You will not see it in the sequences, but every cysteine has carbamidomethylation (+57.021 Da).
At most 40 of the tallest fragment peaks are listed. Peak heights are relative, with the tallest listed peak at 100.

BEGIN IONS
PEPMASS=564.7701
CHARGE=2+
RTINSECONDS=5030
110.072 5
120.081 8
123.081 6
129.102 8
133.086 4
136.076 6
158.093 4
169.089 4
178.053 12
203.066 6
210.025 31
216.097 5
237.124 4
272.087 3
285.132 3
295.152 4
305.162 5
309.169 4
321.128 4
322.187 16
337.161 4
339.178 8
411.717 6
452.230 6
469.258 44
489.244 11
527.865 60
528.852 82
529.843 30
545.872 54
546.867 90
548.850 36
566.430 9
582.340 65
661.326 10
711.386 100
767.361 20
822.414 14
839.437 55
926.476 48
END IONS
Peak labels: 120.08 (imm F), 158.09 (y1-NH3), 203.07 (b2), 216.10 (internal SQ), 272.09 (b3-H2O), 305.16 (y2-NH3), 322.19 (y2), 411.72 (y6-NH3 2+), 452.23 (y3-NH3), 469.26 (y3), 582.34 (y4), 711.39 (y5), 822.41 (y6-NH3), 839.44 (y6), 926.48 (y7)
Call: DSSQELFFR
Match probability: 0.99
Monoisotopic mass: 1127.5247 Da
Precursor error: +0.8 ppm
Share of listed intensity explained: 43%
From protein: SPX domain-containing protein (CHLRE_09g402775v5, A0A2K3DF66)
Location: 60-68
Taxon: Chlamydomonas reinhardtii
Measured neutral mass: 1127.526 Da
Stretches of unproven order: D1-S2, F8-R9

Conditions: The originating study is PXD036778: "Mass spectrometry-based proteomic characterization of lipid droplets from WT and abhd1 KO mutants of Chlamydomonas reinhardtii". Species: Chlamydomonas reinhardtii. Lipid droplets were isolated from nitrogen-starved Chlamydomonas reinhardtii wild type and two abhd1 insertional knockout mutants. Label-free proteomics compares the LD protein composition between the mutants and wild type, with three replicates each. Digestion of the proteins employed trypsin. The instrument was Q Exactive HF.